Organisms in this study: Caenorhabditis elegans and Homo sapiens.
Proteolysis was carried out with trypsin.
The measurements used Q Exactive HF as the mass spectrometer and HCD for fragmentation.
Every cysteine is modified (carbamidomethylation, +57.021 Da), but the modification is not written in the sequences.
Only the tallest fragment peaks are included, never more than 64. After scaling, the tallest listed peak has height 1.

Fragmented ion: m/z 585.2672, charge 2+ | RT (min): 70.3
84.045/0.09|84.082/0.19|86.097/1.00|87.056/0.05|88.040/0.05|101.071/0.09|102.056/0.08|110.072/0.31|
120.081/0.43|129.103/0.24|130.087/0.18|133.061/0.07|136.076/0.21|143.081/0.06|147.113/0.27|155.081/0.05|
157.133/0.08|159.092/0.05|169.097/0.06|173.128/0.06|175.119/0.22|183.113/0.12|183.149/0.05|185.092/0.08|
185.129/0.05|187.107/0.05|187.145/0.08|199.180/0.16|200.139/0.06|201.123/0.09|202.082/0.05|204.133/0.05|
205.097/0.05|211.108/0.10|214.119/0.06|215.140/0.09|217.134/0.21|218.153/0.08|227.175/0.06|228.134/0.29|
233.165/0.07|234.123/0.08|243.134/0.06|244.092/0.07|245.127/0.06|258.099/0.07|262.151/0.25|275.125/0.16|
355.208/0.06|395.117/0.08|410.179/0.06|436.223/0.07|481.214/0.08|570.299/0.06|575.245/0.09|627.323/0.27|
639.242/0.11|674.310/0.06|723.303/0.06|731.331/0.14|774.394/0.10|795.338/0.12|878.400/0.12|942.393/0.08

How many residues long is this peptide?
A total of 10 residues.

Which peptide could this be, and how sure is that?
#1 LNFGVDM[Oxidation]DSR: very high, 99%

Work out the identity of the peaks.
86.097: immonium L/I
87.056: immonium N
88.040: immonium D
120.081: immonium F
175.119: y1
200.139: a2
211.108: b2-NH3
228.134: b2
245.127: y2-NH3
262.151: y2
575.245: y5-CH4SO
639.242: y5
674.310: y6-CH4SO
731.331: y7-CH4SO
795.338: y7
878.400: y8-CH4SO
942.393: y8

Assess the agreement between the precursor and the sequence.
The expected m/z is 585.2664, making the error +1.3 ppm.

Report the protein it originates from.
ABC transporter domain-containing protein (abcf-1, Q19554, Caenorhabditis elegans), residues 423 to 432.

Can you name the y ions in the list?
y1, y2, y5, y7 and y8.